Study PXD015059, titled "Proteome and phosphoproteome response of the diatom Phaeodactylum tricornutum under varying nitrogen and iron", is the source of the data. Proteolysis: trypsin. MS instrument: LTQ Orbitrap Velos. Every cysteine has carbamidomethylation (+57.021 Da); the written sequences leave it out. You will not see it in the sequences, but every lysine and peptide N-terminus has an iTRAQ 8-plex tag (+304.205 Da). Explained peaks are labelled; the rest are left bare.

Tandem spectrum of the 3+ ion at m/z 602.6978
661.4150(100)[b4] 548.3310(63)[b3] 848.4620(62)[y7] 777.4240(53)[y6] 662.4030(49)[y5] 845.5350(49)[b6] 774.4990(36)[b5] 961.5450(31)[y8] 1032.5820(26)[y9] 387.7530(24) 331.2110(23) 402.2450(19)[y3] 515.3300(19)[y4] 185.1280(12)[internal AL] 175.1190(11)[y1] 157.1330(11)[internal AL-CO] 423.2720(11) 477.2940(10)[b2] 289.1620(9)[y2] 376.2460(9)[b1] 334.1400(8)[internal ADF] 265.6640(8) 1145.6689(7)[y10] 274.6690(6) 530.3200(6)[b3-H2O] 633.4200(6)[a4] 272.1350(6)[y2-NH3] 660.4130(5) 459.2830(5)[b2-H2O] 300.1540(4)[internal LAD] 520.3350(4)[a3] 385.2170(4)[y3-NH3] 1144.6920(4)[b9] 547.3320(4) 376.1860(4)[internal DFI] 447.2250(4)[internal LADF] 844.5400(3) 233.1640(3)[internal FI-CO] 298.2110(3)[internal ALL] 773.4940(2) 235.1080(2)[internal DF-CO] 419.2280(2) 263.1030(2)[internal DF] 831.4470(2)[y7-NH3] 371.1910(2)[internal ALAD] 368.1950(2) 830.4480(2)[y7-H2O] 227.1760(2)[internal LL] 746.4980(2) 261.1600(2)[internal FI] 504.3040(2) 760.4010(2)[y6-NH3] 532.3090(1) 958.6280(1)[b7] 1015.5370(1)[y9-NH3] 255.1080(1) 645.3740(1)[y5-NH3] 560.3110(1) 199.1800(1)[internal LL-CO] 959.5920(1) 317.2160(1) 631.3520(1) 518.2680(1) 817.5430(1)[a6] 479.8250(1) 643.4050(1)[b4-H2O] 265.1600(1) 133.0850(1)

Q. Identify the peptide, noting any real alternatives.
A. ATALLALADFIINR
Estimated confidence: almost certain
Could also be: none found

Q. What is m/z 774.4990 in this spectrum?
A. The ion observed at m/z 774.4990 is b5. It represents the first 5 residues (ATALL), charge 1+.

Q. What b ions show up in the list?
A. b1, b2, b3, b4, b5, b6, b7 and b9.

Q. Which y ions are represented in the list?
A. y1, y2, y3, y4, y5, y6, y7, y8, y9 and y10.